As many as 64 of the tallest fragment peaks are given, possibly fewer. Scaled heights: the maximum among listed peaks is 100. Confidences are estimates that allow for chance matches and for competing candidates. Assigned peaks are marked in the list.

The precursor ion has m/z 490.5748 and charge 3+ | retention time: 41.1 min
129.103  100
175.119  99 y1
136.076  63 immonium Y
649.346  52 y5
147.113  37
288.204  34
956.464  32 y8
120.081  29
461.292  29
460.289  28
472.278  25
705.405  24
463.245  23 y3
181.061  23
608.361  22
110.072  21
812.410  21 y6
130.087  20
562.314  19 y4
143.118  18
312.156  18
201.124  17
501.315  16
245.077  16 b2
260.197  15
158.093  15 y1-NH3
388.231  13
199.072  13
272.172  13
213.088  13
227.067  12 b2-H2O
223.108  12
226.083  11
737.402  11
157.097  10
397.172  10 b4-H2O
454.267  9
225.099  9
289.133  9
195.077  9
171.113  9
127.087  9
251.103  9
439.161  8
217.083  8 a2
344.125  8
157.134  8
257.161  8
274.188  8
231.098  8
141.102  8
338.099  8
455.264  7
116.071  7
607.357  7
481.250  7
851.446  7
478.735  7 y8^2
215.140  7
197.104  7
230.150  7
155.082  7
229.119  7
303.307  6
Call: EDIGVGSYSVC(cam)KR
Confidence in the match: very high
Monoisotopic mass: 1468.6980 Da
Share of listed intensity explained: 33%
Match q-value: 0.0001
Precursor neutral mass: 1468.703 Da
Residues whose order the peaks leave open: E1-D2, I3-V5, G6-S7, C11-K12

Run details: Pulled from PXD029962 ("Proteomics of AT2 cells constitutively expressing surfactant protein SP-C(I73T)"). Taxonomy: Mus musculus. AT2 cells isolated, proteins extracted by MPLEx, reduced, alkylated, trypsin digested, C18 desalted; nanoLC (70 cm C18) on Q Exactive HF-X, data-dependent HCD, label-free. The sample: strain: C57BL/6J; material: isolated lung alveolar type 2 cells; genotype: wild type (WT/CreERT). The enzyme used for digestion was trypsin. Fragmentation by HCD.